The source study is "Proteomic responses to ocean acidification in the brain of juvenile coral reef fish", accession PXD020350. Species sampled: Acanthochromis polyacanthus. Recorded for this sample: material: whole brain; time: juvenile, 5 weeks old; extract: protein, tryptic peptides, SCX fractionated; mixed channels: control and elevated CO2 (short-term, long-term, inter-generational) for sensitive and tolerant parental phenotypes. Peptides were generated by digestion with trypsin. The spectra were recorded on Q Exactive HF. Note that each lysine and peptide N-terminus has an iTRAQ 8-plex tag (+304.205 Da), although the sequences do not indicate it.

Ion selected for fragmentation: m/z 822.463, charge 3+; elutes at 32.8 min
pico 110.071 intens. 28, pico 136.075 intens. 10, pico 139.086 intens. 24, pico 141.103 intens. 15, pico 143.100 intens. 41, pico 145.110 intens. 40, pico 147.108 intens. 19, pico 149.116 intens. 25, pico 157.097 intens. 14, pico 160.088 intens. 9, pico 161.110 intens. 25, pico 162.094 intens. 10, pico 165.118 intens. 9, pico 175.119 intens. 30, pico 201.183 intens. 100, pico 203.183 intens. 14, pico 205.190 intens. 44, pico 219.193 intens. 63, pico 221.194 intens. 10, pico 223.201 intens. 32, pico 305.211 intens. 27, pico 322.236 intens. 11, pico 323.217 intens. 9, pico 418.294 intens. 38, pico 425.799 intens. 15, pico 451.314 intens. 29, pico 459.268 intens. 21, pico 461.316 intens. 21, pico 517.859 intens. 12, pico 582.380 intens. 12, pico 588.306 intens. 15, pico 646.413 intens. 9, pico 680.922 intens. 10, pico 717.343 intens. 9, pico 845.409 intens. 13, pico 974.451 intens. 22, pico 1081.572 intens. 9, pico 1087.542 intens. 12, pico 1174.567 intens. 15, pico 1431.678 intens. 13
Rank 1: LKAIEQSIEQEEGLNR - 99%
Monoisotopic mass: 2464.3747 Da
Matched intensity: 33%
Cleavages seen: 13 of 15
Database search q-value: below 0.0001
Organism: Acanthochromis polyacanthus
Measured neutral mass: 2464.367 Da
Order not shown by the fragments: G13-N15
Fragment matches: 175.119 y1 | 305.211 whole tag | 418.294 b1 | 425.799 b2++ | 459.268 y4 | 461.316 b3++ | 517.859 b4++ | 582.380 b5++ | 588.306 y5 | 646.413 b6++ | 680.922 b7-H2O++ | 717.343 y6 | 845.409 y7 | 974.451 y8 | 1087.542 y9 | 1174.567 y10 | 1431.678 y12